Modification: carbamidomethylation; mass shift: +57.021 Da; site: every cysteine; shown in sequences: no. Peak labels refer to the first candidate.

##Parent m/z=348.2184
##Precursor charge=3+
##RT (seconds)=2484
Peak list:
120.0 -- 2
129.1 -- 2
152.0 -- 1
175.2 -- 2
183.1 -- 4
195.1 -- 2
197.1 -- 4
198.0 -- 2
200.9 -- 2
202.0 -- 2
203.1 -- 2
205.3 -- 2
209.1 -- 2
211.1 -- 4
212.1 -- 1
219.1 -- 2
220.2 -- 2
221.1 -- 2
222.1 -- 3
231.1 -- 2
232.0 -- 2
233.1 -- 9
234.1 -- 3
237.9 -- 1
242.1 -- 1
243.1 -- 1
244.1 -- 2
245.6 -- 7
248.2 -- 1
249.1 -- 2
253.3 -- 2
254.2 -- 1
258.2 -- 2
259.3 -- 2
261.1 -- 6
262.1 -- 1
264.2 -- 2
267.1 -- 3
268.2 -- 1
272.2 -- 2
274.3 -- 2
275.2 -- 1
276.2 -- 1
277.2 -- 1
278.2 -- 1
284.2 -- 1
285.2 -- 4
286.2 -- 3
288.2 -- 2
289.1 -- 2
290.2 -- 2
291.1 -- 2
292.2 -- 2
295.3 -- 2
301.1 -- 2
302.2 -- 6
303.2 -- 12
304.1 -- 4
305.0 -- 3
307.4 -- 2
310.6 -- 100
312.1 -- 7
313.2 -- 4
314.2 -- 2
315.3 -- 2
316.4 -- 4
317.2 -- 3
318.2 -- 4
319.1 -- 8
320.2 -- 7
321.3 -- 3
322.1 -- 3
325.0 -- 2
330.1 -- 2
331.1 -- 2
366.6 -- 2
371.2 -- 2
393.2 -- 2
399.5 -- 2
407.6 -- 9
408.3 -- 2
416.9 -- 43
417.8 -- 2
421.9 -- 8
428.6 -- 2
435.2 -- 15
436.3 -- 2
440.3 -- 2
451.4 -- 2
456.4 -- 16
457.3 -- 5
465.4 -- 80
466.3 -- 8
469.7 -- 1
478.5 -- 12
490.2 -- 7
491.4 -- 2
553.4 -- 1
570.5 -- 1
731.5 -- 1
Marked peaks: 120.0 Imm-F, 175.2 y1, 183.1 a2, 211.1 b2, 310.6 y8^3, 312.1 b3, 393.2 y3, 416.9 y7^2, 435.2 b8^2, 456.4 y8-H2O^2, 465.4 y8^2, 490.2 y4, 491.4 y4 M+1
Sequences that fit: {"LPTLKPAFR": "99%"}
Chemical formula: C50H83N13O11
Theoretical neutral mass: 1041.6335 Da
Precursor error: -0.1 ppm
Matched intensity: 53%
Cleavages seen: 6 of 8
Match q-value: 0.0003
Precursor neutral mass: 1041.633 Da
Order not shown by the fragments: L4-K5, A7-F8

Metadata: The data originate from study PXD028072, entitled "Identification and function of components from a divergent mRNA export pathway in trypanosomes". Species: Trypanosoma cruzi Dm28c. Experimental condition: strain: Dm28c; genotype: wild type. The peptides result from digestion with trypsin. The experiment used LTQ Orbitrap XL ETD as its mass spectrometer. The fragment scans are low resolution (about ±0.5 m/z).